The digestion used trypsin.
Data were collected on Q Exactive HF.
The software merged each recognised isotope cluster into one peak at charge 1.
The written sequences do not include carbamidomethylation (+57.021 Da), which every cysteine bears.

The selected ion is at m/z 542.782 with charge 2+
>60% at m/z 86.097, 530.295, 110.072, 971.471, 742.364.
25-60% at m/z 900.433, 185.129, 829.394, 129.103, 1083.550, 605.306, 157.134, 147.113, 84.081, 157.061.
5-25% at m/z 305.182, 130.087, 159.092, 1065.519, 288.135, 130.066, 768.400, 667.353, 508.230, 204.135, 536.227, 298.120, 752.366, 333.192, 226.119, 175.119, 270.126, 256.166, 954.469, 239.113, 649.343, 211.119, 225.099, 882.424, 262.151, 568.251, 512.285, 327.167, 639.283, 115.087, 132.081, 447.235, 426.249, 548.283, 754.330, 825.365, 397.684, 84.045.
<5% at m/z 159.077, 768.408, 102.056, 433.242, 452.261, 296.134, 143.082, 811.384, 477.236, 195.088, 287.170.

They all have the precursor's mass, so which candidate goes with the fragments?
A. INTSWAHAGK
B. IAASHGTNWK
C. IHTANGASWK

B, that is, IAASHGTNWK. Matches (b and y ions) = 3 for A, 12 for B and 5 for C.

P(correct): 0.99
Labelled peaks: [(84.081, "immonium K-NH3"), (86.097, "immonium L/I"), (110.072, "immonium H"), (115.087, "int(AA-CO)"), (129.103, "y1-H2O"), (130.087, "y1-NH3"), (143.082, "int(AA)"), (147.113, "y1"), (157.134, "a2"), (159.077, "int(AS)"), (159.092, "immonium W"), (185.129, "b2"), (195.088, "int(HG)"), (225.099, "int(SH)"), (256.166, "b3"), (296.134, "int(ASH)"), (333.192, "y2"), (447.235, "y3"), (477.236, "y9-H2O 2+"), (548.283, "y4"), (605.306, "y5"), (742.364, "y6"), (752.366, "b8"), (811.384, "y7-H2O"), (829.394, "y7"), (882.424, "y8-H2O"), (900.433, "y8"), (971.471, "y9")]